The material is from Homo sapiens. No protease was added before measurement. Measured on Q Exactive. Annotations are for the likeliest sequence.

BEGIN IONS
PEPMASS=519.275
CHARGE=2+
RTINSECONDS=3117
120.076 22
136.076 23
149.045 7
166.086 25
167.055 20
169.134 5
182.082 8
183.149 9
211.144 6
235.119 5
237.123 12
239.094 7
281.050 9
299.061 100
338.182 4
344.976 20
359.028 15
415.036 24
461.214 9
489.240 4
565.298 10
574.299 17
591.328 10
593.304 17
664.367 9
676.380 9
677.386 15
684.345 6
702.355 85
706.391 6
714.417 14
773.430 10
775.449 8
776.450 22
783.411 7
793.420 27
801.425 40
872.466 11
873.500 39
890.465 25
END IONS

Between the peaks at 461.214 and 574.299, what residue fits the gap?
They sit 113.085 apart, and that matches leucine or isoleucine (L/I) (residue mass 113.084).

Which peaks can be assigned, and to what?
166.086 -> y1; 237.123 -> y2; 235.119 -> b2; 461.214 -> b4; 574.299 -> b5; 702.355 -> b6; 801.425 -> b7; 872.466 -> b8; 684.345 -> b6-18; 783.411 -> b7-18; 773.430 -> a7; 565.298 -> int PPELQ; 664.367 -> int PPELQV

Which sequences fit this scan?
  HPPELQVAF (confident)

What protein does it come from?
Small ribosomal subunit protein mS39 (PTCD3, Q96EY7), residues 540 to 548.